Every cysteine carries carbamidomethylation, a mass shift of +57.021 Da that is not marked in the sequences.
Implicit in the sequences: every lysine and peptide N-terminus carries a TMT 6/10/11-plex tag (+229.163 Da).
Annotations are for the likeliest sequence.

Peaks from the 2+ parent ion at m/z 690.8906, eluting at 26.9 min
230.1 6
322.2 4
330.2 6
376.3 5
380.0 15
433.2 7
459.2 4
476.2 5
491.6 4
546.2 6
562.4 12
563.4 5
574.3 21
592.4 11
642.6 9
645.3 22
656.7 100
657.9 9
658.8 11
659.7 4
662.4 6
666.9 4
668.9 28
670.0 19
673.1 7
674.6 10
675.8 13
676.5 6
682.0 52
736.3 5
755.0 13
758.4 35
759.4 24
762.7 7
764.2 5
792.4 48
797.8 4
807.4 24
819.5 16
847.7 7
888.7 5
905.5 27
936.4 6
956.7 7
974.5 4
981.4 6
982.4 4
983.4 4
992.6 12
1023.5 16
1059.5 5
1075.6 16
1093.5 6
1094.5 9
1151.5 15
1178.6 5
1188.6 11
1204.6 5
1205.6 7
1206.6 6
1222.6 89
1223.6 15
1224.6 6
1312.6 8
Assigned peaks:
a2: 330.2
y4-NH3: 459.2
y4: 476.2
b4: 574.3
b5: 645.3
precursor-H2O 2+: 682.0
y6: 736.3
b6: 792.4
y7: 807.4
b7: 905.5
y8: 936.4
b8-H2O: 974.5
b8: 992.6
y9: 1023.5
b9-H2O: 1075.6
b9: 1093.5
y10: 1094.5
b10-H2O: 1188.6
b10: 1206.6
Shortlist:
#1 GASEAFISTLR 0.99
Molecular formula: C58[13C]4H102N15[15N]O19
Theoretical neutral mass: 1379.7612 Da
Backbone bonds with an ion: 10 of 10
Measured neutral mass: 1379.767 Da

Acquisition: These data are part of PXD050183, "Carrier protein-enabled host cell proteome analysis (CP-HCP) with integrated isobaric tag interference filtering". Organism of origin: Escherichia coli. Sample conditions: strain: DH5-alpha; material: cell lysate digest; medium: LB broth. Peptides were produced with trypsin as the protease. Note that the data were acquired on Orbitrap Fusion with CID fragmentation. Expect fragment mass errors of up to 0.5 m/z.